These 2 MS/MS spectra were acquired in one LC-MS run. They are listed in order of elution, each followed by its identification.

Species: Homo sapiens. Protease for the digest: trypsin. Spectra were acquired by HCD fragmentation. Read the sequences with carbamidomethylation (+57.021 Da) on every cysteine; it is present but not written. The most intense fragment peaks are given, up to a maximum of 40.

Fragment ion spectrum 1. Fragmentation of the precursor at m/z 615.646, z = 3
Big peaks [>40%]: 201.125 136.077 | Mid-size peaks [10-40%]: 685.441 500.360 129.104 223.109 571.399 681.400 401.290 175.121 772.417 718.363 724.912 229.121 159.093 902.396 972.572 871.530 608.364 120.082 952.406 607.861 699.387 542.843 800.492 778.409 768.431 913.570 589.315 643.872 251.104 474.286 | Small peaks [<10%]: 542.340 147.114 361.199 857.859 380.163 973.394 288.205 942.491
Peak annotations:
ion	m/z
imm. W	159.093
y1	175.121
y2	288.205
y3	401.290
y4	500.360
y5	571.399
y11(2+)	643.872
y6	685.441
y12-17(2+)	699.387
y7	871.530
y8	972.572
Plausible peptides:
1. (ac)-DLCQADKTWNAVLLR [0.90]
Mods: acetylation on the N-terminus; Cleavages seen: 9 of 14; Neutral mass: 1843.916 Da; Order not shown by the fragments: D1-Q4, A5-K7

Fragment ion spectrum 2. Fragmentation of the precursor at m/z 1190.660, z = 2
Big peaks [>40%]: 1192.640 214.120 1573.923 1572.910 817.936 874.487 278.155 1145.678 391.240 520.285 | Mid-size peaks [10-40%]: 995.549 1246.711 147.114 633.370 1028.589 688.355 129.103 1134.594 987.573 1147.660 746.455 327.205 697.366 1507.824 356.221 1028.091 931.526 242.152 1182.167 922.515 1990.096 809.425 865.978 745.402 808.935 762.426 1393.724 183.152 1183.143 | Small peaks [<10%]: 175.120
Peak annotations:
ion	m/z
y1-18	129.103
y1	147.114
a2	183.152
int VN	214.120
int IQ	242.152
y2	278.155
int VNL	327.205
int LLE	356.221
y3	391.240
y4	520.285
y5	633.370
b12-18(2+)	688.355
b12(2+)	697.366
b13-17(2+)	745.402
y6	746.455
b14-18(2+)	808.935
b14-17(2+)	809.425
b14(2+)	817.936
b15-17(2+)	865.978
b15(2+)	874.487
b16-17(2+)	922.515
b17(2+)	995.549
y17(2+)	1028.091
y17(2+) M+1	1028.589
b9	1134.594
y10	1145.678
y11	1246.711
b12	1393.724
y14	1572.910
y14 M+1	1573.923
b17	1990.096
Plausible peptides:
1. PLDYYRVNLTGTIQLLEIMK [0.99]
Mods: none; Cleavages seen: 11 of 19; Neutral mass: 2379.305 Da; Order not shown by the fragments: P1-D3, Y4-R6, V7-L9, G11-T12, I13-Q14